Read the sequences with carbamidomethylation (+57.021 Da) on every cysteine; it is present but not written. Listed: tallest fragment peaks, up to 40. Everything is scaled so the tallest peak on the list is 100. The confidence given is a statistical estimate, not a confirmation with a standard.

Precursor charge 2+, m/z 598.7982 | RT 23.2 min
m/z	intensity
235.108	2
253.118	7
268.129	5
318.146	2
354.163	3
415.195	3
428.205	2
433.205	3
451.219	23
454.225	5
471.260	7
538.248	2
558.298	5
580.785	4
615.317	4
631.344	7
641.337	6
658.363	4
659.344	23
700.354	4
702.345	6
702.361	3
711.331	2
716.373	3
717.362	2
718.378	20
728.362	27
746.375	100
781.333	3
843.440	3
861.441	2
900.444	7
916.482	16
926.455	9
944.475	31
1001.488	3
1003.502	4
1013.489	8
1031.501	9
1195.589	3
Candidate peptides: {"SDWILSNKSF": "90%"}
Modifications: none
Formula: C55H81N13O17
Explained intensity: 24%
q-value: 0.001
Protein: Solute carrier family 4 member 1 adaptor protein (SLC4A1AP, F1MR50)
Protein positions: 732-741
Species: Bos taurus
Ion assignments:
ion	m/z
y2	253.118
b5	615.317
b6	702.345
b8	944.475
b9	1031.501
y2-18	235.108
b8-18	926.455
b9-18	1013.489
a8	916.482

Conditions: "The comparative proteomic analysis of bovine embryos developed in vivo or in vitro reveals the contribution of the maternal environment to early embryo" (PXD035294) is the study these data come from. The sample material stems from Bos taurus. The study compares the proteome of bovine embryos developed in vivo (recovered from superovulated, inseminated donors) with embryos produced in vitro, to assess the maternal contribution to early development. Pools of 4 grade-1 embryos at five stages (4-6 cell, 8-12 cell, morula, compact morula, blastocyst) were analysed by label-free quantitative nanoLC-MS/MS, with 3-4 pools per origin and stage. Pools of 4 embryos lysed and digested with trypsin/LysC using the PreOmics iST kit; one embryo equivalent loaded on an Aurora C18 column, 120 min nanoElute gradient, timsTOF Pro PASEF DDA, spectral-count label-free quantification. Experimental condition: material: pool of 4 embryos; time: 4-6 cell stage. The proteins had been digested by trypsin. Source instrument: timsTOF.